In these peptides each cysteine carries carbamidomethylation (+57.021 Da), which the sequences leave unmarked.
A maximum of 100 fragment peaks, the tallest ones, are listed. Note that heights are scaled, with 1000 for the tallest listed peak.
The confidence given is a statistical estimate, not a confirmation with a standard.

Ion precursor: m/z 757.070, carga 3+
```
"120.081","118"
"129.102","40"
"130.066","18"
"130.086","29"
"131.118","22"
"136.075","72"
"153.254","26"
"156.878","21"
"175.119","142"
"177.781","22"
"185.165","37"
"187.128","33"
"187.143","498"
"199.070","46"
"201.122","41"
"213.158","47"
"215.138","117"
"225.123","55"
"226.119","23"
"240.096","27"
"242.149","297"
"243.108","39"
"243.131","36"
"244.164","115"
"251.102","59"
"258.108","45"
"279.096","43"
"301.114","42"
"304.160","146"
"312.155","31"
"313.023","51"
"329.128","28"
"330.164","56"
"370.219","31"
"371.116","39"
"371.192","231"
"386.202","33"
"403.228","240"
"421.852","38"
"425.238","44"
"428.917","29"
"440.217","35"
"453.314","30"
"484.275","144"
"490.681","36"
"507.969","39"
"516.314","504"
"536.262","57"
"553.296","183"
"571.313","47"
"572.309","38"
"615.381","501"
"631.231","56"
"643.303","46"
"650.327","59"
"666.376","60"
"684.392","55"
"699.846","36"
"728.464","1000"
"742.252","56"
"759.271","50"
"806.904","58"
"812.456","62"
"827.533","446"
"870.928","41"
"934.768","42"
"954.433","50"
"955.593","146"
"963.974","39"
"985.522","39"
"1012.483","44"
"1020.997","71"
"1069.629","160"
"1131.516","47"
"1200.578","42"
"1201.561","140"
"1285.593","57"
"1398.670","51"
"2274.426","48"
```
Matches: {"LQELSIQGDSENQVLVLVER": "high"}
Modifications: none | Explained intensity: 65% | Bond coverage: 15 of 19 | Protein match: Arf-GAP with Rho-GAP domain, ANK repeat and PH domain-containing protein 1 (ARAP1, Q96P48) | Residues: 909-928 | Species: Homo sapiens | Measured neutral mass: 2268.188 Da
Fragment ions: y1 175.119 | internal-VL-CO 185.165 | internal-LS 201.122 | internal-VL 213.158 | internal-EL-CO 215.138 | b2-NH3 225.123 | internal-QE-H2O 240.096 | b2 242.149 | internal-NQ 243.108 | internal-EL 243.131 | internal-QE 258.108 | internal-QGD 301.114 | y2 304.160 | internal-ELS-H2O 312.155 | internal-ELS 330.164 | b3 371.192 | y3-NH3 386.202 | y3 403.228 | b4 484.275 | y4 516.314 | b5-H2O 553.296 | b5 571.313 | y5 615.381 | b6-H2O 666.376 | b6 684.392 | y6 728.464 | b7 812.456 | y7 827.533 | y8 955.593 | y9 1069.629 | b11 1200.578

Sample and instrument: Sample origin: Homo sapiens. Proteolysis: trypsin. The technique used to fragment the peptides was HCD.